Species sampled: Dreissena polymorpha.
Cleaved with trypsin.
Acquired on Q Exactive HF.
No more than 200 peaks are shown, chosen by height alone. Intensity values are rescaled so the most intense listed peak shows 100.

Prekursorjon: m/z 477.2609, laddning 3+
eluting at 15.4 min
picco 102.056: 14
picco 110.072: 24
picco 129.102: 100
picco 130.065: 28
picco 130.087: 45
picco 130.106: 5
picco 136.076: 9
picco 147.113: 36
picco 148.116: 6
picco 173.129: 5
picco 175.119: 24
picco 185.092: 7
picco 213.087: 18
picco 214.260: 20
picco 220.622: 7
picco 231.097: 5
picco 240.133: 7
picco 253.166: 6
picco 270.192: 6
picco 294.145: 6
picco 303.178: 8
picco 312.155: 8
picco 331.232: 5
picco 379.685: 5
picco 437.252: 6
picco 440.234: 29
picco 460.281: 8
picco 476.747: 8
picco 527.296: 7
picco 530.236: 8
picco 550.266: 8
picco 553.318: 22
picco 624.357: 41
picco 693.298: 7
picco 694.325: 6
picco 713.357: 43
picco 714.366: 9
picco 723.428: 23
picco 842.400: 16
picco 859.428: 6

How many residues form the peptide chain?
Residue count: 12.

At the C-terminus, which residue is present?
Lysine (K)

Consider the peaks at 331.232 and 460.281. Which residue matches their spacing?
Here the gap is 129.049, a match for glutamate (E) with its residue mass of 129.043.

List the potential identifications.
1) LRQEADEKEALK - 0.99

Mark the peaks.
129.102  y1-H2O
130.087  y1-NH3
713.357  b6
147.113  y1
842.400  b7
102.056  imm E
714.366  b6+i
550.266  b9^2
460.281  y4
527.296  b4
253.166  b2-NH3
270.192  b2
148.116  y1+i
331.232  y3
130.106  y1-H2O+i
Probably co-isolated: ETVALHQR [z=2] - y1 175.119, b2 231.097, y2 303.178, y3 440.234, y4 553.318, y5 624.357, y6 723.428